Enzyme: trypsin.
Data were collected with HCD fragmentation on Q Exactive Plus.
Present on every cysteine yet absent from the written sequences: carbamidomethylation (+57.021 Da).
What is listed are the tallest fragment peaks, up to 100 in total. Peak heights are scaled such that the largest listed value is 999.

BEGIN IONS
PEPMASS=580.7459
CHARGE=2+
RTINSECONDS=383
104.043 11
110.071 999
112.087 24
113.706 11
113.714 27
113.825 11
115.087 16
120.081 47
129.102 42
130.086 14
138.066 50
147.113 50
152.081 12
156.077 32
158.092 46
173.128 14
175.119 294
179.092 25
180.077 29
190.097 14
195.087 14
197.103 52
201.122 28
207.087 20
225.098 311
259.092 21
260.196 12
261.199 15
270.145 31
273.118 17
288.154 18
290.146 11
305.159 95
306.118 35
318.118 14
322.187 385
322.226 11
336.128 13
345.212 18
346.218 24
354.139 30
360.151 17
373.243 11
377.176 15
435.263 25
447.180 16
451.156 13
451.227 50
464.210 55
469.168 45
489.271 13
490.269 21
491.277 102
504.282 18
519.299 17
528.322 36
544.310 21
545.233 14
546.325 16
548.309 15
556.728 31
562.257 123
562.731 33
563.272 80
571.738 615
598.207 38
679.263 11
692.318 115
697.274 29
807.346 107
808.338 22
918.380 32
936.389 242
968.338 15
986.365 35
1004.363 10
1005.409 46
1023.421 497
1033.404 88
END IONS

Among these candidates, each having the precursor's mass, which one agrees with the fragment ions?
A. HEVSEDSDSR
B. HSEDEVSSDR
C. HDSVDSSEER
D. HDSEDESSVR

Best fit: B

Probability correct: 0.99
Peak labels: imm H at 110.071; precursor-H2O++ at 571.738; y9 at 1023.421; b2 at 225.098; y1 at 175.119; y8 at 936.389; y6 at 692.318; y7 at 807.346; y5 at 563.272; y4 at 464.210; a2 at 197.103; y1-NH3 at 158.092; y9-H2O at 1005.409; b4 at 469.168; b5 at 598.207; b9 at 986.365; y8-H2O at 918.380; b3 at 354.139; b6 at 697.274; imm R-NH3 at 112.087; b2-H2O at 207.087; y2-NH3 at 273.118; y3-NH3 at 360.151; y4-NH3 at 447.180; y3 at 377.176; b3-H2O at 336.128; b4-H2O at 451.156; b6-H2O at 679.263; y2 at 290.146